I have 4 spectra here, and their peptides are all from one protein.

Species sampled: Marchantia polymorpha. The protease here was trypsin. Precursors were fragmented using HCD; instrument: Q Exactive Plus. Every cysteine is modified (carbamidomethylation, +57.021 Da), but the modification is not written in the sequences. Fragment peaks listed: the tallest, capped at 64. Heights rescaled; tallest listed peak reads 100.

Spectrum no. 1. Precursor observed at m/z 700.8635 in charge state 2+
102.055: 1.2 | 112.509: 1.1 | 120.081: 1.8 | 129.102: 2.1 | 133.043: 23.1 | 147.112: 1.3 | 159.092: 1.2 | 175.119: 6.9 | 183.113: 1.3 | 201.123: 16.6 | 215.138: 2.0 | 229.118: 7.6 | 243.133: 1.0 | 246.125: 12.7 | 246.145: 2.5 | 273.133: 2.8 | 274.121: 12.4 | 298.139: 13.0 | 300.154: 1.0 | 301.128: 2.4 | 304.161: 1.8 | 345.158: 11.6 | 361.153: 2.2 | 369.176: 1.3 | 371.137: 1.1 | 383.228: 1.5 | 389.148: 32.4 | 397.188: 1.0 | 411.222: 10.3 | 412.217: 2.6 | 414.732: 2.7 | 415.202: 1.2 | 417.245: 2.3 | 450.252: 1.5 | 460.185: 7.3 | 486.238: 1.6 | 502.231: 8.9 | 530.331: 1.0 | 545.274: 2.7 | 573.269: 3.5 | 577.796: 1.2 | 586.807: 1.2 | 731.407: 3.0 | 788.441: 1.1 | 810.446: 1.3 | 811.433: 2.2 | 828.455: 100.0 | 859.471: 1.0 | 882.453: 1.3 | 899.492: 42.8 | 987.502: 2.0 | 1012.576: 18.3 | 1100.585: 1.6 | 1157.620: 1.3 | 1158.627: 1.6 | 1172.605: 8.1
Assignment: DICLAPSNIIER
How sure: confident
Runners-up: none in contention
Peak assignments: y1 at 175.119, y2 at 304.161, y3 at 417.245, y4 at 530.331, y6 at 731.407, y7 at 828.455, y7(2+) at 414.732, y8 at 899.492, y8(2+) at 450.252, y9 at 1012.576, y10 at 1172.605, y10(2+) at 586.807, b2 at 229.118, b3 at 389.148, b4 at 502.231, b5 at 573.269, y7-H2O at 810.446, y7-NH3 at 811.433, y10-H2O(2+) at 577.796, b3-H2O at 371.137, a2 at 201.123, a3 at 361.153, a5 at 545.274, int(IE-CO) at 215.138, int(IE) at 243.133, int(IC-CO) at 246.125, int(IC) at 274.121, int(CLA) at 345.158, int(PSNI) at 412.217, imm E at 102.055, imm C(cam) at 133.043

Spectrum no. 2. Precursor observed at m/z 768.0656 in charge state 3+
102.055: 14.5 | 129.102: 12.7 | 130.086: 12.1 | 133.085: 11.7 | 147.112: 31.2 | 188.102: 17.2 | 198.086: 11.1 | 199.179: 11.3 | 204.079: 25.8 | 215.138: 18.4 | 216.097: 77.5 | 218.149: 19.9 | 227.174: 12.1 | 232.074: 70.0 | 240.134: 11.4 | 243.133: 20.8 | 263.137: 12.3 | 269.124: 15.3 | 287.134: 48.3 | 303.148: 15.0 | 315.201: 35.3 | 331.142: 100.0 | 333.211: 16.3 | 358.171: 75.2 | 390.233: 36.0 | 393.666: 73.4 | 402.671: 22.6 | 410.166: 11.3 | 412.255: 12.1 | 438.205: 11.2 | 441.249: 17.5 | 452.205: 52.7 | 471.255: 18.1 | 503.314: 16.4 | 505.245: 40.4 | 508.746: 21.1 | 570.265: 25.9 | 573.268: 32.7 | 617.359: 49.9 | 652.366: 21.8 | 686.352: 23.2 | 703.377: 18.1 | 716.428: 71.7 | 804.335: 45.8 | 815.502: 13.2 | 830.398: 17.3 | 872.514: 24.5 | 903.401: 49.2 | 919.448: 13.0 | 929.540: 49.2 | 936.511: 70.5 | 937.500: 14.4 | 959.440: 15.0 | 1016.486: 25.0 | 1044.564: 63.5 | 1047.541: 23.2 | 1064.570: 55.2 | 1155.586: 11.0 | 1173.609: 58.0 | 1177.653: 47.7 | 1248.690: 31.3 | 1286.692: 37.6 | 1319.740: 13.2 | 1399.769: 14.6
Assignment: CAVPAASM[+15.9949]VLLEDGGVVNIGSVK
How sure: confident
Runners-up: none in contention
Peak assignments: y1 at 147.112, y3 at 333.211, y4 at 390.233, y5 at 503.314, y6 at 617.359, y7 at 716.428, y8 at 815.502, y9 at 872.514, y10 at 929.540, y11 at 1044.564, y12 at 1173.609, y13 at 1286.692, y14 at 1399.769, b2 at 232.074, b3 at 331.142, b6 at 570.265, b8 at 804.335, b9 at 903.401, b10 at 1016.486, y1-H2O at 129.102, y1-NH3 at 130.086, y3-H2O at 315.201, y12-H2O at 1155.586, a2 at 204.079, a3 at 303.148, int(LL-CO) at 199.179, int(LE-CO) at 215.138, int(LL) at 227.174, int(PAA) at 240.134, int(LE) at 243.133, int(PAASM[+15.9949]V) at 573.268, imm E at 102.055
Probably mixed in: NTAALQGNITFSVAK, 2+, precursor 767.92. Ions: b2 at 216.097, y2 at 218.149, b3 at 287.134, b4 at 358.171, b5 at 471.255, y6 at 652.366, y9 at 936.511, y10 at 1064.570, y11 at 1177.653, y12 at 1248.690

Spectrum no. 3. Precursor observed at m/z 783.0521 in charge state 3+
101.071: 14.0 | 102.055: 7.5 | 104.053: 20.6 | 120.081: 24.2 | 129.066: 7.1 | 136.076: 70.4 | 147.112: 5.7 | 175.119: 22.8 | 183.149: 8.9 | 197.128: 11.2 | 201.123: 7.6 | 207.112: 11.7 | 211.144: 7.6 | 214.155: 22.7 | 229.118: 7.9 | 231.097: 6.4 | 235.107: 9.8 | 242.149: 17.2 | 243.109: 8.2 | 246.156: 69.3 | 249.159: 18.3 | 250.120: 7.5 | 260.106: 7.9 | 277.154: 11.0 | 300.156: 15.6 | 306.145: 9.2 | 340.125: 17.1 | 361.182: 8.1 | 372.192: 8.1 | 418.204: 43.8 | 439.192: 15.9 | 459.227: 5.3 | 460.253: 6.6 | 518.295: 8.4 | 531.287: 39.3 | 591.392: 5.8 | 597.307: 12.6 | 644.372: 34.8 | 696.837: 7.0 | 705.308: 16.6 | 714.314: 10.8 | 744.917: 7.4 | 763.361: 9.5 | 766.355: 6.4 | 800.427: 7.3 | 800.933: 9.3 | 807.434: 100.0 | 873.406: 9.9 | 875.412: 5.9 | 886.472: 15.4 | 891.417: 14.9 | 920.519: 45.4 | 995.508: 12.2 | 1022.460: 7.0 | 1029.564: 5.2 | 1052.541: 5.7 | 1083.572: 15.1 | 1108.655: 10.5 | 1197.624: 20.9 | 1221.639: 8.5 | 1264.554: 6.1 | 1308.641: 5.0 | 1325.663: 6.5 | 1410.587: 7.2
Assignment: QIFSSAEQMQNYIYLIGDAR
How sure: confident
Runners-up: none in contention
Peak assignments: y1 at 175.119, y2 at 246.156, y3 at 361.182, y4 at 418.204, y5 at 531.287, y6 at 644.372, y7 at 807.434, y8 at 920.519, y9 at 1083.572, y10 at 1197.624, b2 at 242.149, b7 at 763.361, b8 at 891.417, b9 at 1022.460, b11 at 1264.554, b3-NH3 at 372.192, b4-NH3 at 459.227, b8-H2O at 873.406, b12-NH3 at 1410.587, a1 at 101.071, a2 at 214.155, int(FS-CO) at 207.112, int(FS) at 235.107, int(QN) at 243.109, int(YI-CO) at 249.159, int(QM) at 260.106, int(YI) at 277.154, imm E at 102.055, imm M at 104.053, imm F at 120.081, imm Y at 136.076

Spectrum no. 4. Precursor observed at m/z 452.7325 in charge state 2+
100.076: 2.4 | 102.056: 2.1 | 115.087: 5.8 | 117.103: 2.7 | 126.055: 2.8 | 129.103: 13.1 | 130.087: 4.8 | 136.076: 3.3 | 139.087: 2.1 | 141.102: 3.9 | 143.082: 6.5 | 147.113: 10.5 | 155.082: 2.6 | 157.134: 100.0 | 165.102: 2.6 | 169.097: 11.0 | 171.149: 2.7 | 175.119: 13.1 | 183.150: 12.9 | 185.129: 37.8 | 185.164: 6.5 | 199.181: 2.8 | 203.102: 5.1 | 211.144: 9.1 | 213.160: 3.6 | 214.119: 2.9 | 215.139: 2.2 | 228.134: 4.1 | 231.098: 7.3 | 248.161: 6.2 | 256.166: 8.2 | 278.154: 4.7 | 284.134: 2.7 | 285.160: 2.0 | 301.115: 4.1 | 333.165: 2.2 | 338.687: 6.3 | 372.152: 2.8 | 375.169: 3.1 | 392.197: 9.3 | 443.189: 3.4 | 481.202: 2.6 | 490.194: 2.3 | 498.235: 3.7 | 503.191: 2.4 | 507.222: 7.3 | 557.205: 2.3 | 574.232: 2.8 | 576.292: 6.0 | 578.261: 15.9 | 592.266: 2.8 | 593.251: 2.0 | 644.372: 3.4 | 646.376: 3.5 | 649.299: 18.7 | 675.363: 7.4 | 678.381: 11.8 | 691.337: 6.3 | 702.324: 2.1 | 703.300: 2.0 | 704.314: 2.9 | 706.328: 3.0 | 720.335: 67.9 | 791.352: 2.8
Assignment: AIAAADNMK
How sure: confident
Runners-up: none in contention
Peak assignments: y1 at 147.113, y2 at 278.154, y3 at 392.197, y4 at 507.222, y5 at 578.261, y6 at 649.299, y7 at 720.335, b2 at 185.129, b3 at 256.166, y1-H2O at 129.103, y1-NH3 at 130.087, y3-NH3 at 375.169, y4-NH3 at 490.194, y7-H2O at 702.324, a2 at 157.134, int(AA-CO) at 115.087, int(AA) at 143.082, int(AAA) at 214.119, int(ADN) at 301.115, int(AADN) at 372.152

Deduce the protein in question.
Metallo-beta-lactamase domain-containing protein (AXG93_3960s1260, A0A176VJW4).

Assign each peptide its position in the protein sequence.
DICLAPSNIIER (135-146), QIFSSAEQMQNYIYLIGDAR (147-166), AIAAADNMK (184-192), CAVPAASMVLLEDGGVVNIGSVK (249-271).

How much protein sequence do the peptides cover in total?
64 out of 375 residues (17%).